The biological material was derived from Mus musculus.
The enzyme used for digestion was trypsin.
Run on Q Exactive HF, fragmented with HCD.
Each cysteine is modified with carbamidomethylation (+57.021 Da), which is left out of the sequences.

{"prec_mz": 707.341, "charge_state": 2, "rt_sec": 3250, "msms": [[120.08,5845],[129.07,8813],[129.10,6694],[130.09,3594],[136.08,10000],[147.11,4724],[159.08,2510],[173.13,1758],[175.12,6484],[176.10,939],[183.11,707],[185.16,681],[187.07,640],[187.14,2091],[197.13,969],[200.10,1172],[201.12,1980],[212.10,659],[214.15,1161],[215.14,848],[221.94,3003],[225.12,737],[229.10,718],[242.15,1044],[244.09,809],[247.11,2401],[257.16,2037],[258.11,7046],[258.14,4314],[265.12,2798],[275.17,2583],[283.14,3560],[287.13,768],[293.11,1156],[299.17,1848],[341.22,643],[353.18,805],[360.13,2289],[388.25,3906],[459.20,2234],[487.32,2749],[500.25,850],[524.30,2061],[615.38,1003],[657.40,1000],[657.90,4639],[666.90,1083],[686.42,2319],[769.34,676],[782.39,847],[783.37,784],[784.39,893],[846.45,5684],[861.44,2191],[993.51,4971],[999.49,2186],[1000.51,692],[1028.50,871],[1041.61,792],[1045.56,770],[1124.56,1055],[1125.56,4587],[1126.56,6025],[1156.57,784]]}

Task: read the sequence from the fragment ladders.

The precursor has m/z 707.341 and charge 2+, which gives a neutral mass of 1412.667 Da.

y series, read from the C-terminus, starting from water plus a proton (19.018):
y1 147.11: +128.09 = K
y2 275.17: +128.06 = Q
y3 388.25: +113.08 = L/I
y4 487.32: +99.07 = V
y5 615.38: +128.06 = Q
y6 686.42: +71.04 = A
y7 846.45: +160.03 = C(+57.02)
y8 993.51: +147.06 = F
y9 1156.57: +163.06 = Y
MH+ - last y ion: 257.10 = a gap that could be A + W, or E + Q

b ions read from the N-terminal end; the starting point is a proton (1.007):
b? 129.07: +128.06 = a gap that could be Q, or A + G
b? 258.11: +129.04 = E

What the steps support is <128.06>EYFCAQVLQK; they leave the rest open. Each L may be isoleucine.

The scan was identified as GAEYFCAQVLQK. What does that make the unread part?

GA accounts for the 128.06 gap (calc. 128.059).
Peptide mass: 1412.676 Da (calculated).

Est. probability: 99%
Fragment ions:
immonium F: 120.08
b2: 129.07
y1-18: 129.10
y1-17: 130.09
immonium Y: 136.08
y1: 147.11
int(AQ): 200.10
int(LQ-28): 214.15
int(LQ): 242.15
y2-18: 257.16
b3: 258.11
y2-17: 258.14
int(EY-28): 265.12
y2: 275.17
int(EY): 293.11
int(AQV): 299.17
int(QVL): 341.22
int(CAQ): 360.13
y3: 388.25
int(CAQV): 459.20
y4: 487.32
y5: 615.38
y6: 686.42
y7: 846.45
y8: 993.51
y9: 1156.57